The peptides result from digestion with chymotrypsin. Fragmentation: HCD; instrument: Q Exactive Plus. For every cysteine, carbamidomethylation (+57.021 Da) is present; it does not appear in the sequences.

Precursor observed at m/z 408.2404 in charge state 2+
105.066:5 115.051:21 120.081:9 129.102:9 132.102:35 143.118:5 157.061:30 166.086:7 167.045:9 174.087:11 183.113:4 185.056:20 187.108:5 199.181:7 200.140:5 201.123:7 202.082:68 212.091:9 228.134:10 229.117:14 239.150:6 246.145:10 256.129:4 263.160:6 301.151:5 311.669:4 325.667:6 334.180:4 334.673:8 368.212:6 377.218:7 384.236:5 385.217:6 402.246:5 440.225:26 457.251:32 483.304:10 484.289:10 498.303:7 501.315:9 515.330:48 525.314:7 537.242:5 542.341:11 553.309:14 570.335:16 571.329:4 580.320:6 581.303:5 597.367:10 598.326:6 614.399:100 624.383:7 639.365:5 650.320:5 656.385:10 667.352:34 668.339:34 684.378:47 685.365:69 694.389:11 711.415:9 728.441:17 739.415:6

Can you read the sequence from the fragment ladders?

The uncharged mass of the precursor at m/z 408.2404 (2+) is 814.466 Da.

y ladder, read from the C-terminal end, beginning with water plus a proton (19.018):
y1 132.102: +113.084 = L/I
y2 246.145: +114.043 = N
y4 515.330: +269.185 = a gap (could be L/I + R, in either order)
y5 614.399: +99.069 = V
y6 728.441: +114.042 = N
From the last y ion up to MH+: 87.03 = S

Reading the b ions from the N-terminus, with a proton (1.007) as the start:
b2 202.082: +201.075 = a gap (could be N + S, in either order)
b3 301.151: +99.069 = V
b4 457.251: +156.100 = R
b5 570.335: +113.084 = L/I
b6 684.378: +114.043 = N
MH+ less water exceeds the last b ion by 113.08, corresponding to L/I

For the matched peptide, SNVRINL, the calculated mass is 814.466 Da. Note that the steps do not separate L from I.

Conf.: almost certain, 99%
Matched peaks: y1 132.102 | y2 246.145 | y4 515.330 | y5 614.399 | y6 728.441 | b2 202.082 | b3 301.151 | b4 457.251 | b5 570.335 | b6 684.378 | y2-18 228.134 | y2-17 229.117 | y4-17 498.303 | y5-17 597.367 | y6-17 711.415 | b2-17 185.056 | b4-17 440.225 | b5-17 553.309 | b6-17 667.352 | b6-17(2+) 334.180 | a2 174.087 | a5 542.341 | a6 656.385 | internal RIN 384.236 | internal NVRI 483.304